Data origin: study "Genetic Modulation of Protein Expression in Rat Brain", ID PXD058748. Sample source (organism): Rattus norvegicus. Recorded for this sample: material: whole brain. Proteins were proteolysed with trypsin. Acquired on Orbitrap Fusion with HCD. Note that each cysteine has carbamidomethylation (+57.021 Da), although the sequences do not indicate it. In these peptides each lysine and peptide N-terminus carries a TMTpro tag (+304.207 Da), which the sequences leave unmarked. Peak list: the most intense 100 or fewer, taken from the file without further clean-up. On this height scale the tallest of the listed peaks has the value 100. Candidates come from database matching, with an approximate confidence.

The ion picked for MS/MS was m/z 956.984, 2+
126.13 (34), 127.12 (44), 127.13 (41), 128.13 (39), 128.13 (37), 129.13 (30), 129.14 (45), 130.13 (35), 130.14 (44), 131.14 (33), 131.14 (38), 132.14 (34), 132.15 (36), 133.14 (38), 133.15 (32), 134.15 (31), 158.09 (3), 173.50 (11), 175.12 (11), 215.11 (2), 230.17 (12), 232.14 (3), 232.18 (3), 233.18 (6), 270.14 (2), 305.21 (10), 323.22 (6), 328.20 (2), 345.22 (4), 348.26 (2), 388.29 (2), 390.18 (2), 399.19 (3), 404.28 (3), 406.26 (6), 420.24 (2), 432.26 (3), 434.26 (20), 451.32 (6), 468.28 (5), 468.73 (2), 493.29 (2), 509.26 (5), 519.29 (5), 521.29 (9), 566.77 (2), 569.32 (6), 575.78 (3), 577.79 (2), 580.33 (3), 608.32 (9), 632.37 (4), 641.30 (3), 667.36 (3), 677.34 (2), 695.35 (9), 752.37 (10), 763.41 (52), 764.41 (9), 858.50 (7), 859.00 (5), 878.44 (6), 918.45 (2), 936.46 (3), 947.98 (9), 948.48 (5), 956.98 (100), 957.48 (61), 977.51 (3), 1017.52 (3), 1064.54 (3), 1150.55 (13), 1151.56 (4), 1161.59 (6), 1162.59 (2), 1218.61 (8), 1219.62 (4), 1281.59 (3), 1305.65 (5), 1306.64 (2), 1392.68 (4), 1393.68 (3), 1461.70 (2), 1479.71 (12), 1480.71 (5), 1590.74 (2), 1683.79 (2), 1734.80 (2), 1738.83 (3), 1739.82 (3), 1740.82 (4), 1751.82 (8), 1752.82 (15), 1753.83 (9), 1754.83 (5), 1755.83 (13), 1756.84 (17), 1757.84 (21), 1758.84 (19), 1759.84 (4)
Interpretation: ESSSGPSVDMLSSLGR
Estimated confidence: 99%
Modifications: only the fixed ones
Molecular formula: C72[13C]7H134N20[15N]2O30S
Calculated monoisotopic mass: 1911.9532 Da
Cleavages seen: 15 of 15
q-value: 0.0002
From protein: Kinase suppressor of ras 1 (Ksr1, A0A8I6AAT0)
Position in protein: 190-205
Protein's organism: Rattus norvegicus
Residues the ladder does not order: none
Fragment ions:
956.98: precursor++
957.48: precursor++ isotope
763.41: y7
129.14: reporter
127.12: reporter
130.14: reporter
127.13: reporter
128.13: reporter
133.14: reporter
131.14: reporter
128.13: reporter
132.15: reporter
130.13: reporter
126.13: reporter
132.14: reporter
131.14: reporter
133.15: reporter
134.15: reporter
129.13: reporter
434.26: b1
1150.55: b9
1479.71: y15
175.12: y1
305.21: intact tag
752.37: b5
521.29: b2
695.35: b4
608.32: b3
947.98: precursor-H2O++
764.41: y7 isotope
1218.61: y12
878.44: y8
1161.59: y11
406.26: a1
1305.65: y13
519.29: y5
1480.71: y15 isotope
948.48: precursor-H2O++ isotope
1219.62: y12 isotope
345.22: y3
1392.68: y14
632.37: y6
1151.56: b9 isotope
936.46: b7
399.19: internal PSVD
432.26: y4
232.14: y2
1281.59: b10
158.09: y1-NH3
1017.52: b8-H2O
667.36: a4
977.51: y9
580.33: a3
1393.68: y14 isotope
1064.54: y10
918.45: b7-H2O
493.29: a2
1162.59: y11 isotope
215.11: y2-NH3
1306.64: y13 isotope
677.34: b4-H2O
328.20: y3-NH3
1461.70: y15-H2O